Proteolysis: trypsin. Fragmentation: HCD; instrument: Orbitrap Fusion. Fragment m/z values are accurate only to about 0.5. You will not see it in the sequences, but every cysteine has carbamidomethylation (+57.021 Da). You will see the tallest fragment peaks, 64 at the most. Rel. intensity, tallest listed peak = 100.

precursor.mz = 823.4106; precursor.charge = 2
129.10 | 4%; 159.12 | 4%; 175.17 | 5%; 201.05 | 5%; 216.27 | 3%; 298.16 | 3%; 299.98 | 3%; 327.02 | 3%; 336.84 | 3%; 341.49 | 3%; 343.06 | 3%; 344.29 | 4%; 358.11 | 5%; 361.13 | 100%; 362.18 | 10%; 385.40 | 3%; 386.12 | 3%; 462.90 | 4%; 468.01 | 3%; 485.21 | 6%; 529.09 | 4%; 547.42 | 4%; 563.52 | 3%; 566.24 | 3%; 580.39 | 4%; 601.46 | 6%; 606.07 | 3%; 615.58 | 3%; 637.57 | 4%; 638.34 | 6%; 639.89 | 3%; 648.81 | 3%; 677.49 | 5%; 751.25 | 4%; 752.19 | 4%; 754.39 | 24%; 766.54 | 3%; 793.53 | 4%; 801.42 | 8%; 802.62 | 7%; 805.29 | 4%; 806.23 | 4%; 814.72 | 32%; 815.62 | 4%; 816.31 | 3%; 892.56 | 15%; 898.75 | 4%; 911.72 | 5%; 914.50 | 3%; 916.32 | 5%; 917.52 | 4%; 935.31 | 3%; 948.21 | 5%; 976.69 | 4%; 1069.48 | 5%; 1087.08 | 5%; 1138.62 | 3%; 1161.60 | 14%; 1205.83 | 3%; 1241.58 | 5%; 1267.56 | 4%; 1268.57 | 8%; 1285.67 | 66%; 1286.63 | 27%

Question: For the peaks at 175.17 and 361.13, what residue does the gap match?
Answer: Peak-to-peak difference 185.96; matches tryptophan (W), residue mass 186.08.

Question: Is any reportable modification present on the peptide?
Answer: No.

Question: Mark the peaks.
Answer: [(159.12, "immonium W"), (175.17, "y1"), (216.27, "b2"), (344.29, "y2-NH3"), (361.13, "y2"), (362.18, "y2 M+1"), (485.21, "b4"), (754.39, "b7"), (766.54, "y13++"), (814.72, "precursor-H2O++"), (892.56, "y7"), (1069.48, "b10"), (1161.60, "y10"), (1267.56, "b12-H2O"), (1268.57, "b12-NH3"), (1285.67, "b12"), (1286.63, "b12 M+1")]

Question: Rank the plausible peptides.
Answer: NTLRPGDAMLTDWR
Estimated confidence: secure, 99%
Could also be: none found

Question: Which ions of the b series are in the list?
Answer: b2, b4, b7, b10 and b12.